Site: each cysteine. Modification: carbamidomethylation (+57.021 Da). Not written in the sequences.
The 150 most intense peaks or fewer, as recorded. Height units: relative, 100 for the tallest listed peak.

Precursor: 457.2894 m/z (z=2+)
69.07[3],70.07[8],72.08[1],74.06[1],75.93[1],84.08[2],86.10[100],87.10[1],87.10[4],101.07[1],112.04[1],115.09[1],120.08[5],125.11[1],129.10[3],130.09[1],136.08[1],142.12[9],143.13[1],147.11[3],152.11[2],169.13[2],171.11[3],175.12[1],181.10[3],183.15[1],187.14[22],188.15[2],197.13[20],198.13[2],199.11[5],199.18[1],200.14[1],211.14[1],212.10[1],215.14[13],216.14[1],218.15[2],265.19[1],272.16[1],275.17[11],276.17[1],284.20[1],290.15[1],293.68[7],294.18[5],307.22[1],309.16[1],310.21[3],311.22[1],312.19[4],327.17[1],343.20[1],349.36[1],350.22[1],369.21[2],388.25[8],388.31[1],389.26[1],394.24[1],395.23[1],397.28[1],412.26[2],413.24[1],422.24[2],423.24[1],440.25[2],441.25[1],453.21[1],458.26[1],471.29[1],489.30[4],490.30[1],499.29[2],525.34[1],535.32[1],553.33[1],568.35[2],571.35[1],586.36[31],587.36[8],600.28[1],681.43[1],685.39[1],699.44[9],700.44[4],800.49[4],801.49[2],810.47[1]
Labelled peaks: 147.11 y1; 218.15 y2; 275.17 y3; 388.25 y4; 489.30 y5; 586.36 y6; 293.68 y6++; 699.44 y7; 350.22 y7++; 800.49 y8; 215.14 b2; 129.10 y1-H2O; 130.09 y1-NH3; 200.14 y2-H2O; 471.29 y5-H2O; 568.35 y6-H2O; 681.43 y7-H2O; 197.13 b2-H2O; 310.21 b3-H2O; 187.14 a2; 171.11 internal IG; 181.10 internal PT-H2O; 183.15 internal LP-CO; 199.11 internal PT; 211.14 internal LP; 272.16 internal TIG; 294.18 internal TLP-H2O; 312.19 internal TLP; 343.20 internal TIGA; 369.21 internal PTIG; 413.24 internal TLPT; 440.25 internal PTIGA; 70.07 immonium P; 74.06 immonium T; 84.08 immonium K-NH3; 86.10 immonium L/I; 87.10 immonium L/I M+1; 188.15 a2 M+1; 198.13 b2-H2O M+1; 216.14 b2 M+1; 276.17 y3 M+1; 311.22 b3-H2O M+1; 389.26 y4 M+1; 441.25 internal PTIGA M+1; 490.30 y5 M+1; 587.36 y6 M+1; 700.44 y7 M+1; 801.49 y8 M+1
Call: ITLPTIGAK
Reliability: secure
Modifications: none | Molecular formula: C42H76N10O12 | Explained intensity: 88% | Cleavages seen: 8 of 8 | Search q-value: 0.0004 | Protein match: Lipoxygenase (VLXB, A0A0R0G554) | Organism: Glycine max | Residues the ladder does not order: none

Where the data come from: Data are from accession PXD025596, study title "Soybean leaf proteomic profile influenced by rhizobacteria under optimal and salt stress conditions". Sample organism: Glycine max. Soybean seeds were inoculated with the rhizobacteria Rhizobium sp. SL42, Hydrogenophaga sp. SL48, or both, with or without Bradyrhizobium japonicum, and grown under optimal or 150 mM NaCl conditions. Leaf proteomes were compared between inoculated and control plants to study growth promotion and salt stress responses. Experimental condition: material: leaf; setting: growth chamber, vermiculite; time: 28 days after planting. Proteins were digested with trypsin. Tandem mass spectra were obtained on Q Exactive HF.